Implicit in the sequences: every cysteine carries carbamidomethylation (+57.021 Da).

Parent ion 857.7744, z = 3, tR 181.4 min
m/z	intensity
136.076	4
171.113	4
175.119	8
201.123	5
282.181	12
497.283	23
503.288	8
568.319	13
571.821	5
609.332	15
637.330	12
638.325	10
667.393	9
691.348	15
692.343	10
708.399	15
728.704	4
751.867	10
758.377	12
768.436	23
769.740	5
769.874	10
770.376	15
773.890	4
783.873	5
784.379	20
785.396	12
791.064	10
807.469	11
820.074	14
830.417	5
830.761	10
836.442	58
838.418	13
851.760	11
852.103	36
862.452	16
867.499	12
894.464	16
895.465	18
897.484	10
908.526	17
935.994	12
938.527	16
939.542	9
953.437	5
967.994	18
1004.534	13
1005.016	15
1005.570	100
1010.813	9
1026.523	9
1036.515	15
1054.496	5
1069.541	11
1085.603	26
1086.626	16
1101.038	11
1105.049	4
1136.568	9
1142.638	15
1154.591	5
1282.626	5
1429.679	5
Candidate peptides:
- LSVAEHFLEQQM(ox)HPTVVISAYR (confidence 99%)
Modified residues: oxidation on M12; Monoisotopic mass: 2570.2951 Da; Share of listed intensity explained: 55%; Bonds covered: 18 of 21; Protein match: T-complex protein 1 subunit gamma (CCT3, P49368); Location: 106-127
Matched peaks: 1005.570 (y9) | 836.442 (parent-CH4SO^3) | 852.103 (parent-NH3^3) | 967.994 (y16^2) | 908.526 (y8) | 894.464 (y15^2) | 1142.638 (y10) | 609.332 (y5) | 708.399 (y6) | 1036.515 (y17^2) | 820.074 (y21^3) | 637.330 (b6) | 282.181 (b3-H2O) | 935.994 (y16-CH4SO^2) | 1101.038 (y18^2) | 807.469 (y7) | 851.760 (parent-H2O^3) | 897.484 (b8) | 791.064 (y20^3) | 1026.523 (b9) | 1136.568 (y19^2) | 175.119 (y1) | 503.288 (y9^2) | 1429.679 (b12) | 783.873 (b13^2) | 1154.591 (b10) | 201.123 (b2) | 1282.626 (b11) | 571.821 (y10^2) | 136.076 (immonium Y) | 171.113 (int(VA))

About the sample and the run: This one is from Homo sapiens. Conditions of this sample: run type: fraction series; strain: HEK293; material: cells; dose: 250 µg peptide; fraction: 04. Dissociation method: HCD.